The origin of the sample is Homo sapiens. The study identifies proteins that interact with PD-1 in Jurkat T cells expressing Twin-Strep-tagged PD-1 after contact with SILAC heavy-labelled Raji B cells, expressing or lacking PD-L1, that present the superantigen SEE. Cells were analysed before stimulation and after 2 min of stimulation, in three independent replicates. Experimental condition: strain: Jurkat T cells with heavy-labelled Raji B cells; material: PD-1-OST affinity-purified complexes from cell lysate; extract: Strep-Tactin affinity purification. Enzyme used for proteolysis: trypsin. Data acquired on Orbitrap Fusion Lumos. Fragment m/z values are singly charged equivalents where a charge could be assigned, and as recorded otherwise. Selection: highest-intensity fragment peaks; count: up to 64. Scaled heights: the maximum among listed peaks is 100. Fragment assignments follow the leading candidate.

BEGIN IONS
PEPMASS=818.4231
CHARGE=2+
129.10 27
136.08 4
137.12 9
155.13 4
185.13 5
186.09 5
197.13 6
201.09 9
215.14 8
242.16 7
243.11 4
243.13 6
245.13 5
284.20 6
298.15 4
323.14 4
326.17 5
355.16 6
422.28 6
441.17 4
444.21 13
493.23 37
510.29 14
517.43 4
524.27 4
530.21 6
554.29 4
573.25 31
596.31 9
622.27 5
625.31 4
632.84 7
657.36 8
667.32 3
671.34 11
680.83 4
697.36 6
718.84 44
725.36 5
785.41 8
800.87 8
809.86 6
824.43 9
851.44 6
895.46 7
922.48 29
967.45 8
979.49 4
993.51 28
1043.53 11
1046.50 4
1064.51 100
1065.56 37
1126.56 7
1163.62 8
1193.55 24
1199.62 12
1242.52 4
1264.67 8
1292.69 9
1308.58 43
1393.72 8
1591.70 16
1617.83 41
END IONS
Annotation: 185.13 (y1+); 284.20 (y2+); 510.29 (y4+); 657.36 (y5+); 785.41 (y6+); 922.48 (y7+); 993.51 (y8+); 1163.62 (y10+); 1264.67 (y11+); 632.84 (y11++); 1393.72 (y12+); 697.36 (y12++); 243.13 (b2+); 979.49 (b9+); 1126.56 (b10+); 524.27 (y9-NH3++); 554.29 (b5-H2O+); 625.31 (b6-H2O+); 215.14 (a2+); 326.17 (internal PEV)
Likeliest peptide: ELETVAAHQFPEVR[Label:13C(6)15N(4)]
Confidence in the match: confident, 99%
Also possible: none found
Theoretical neutral mass: 1634.8292 Da | Precursor error: +1.5 ppm | Share of listed intensity explained: 22% | Protein: BOS complex subunit NCLN (NCLN, Q969V3) | Position in protein: 340-353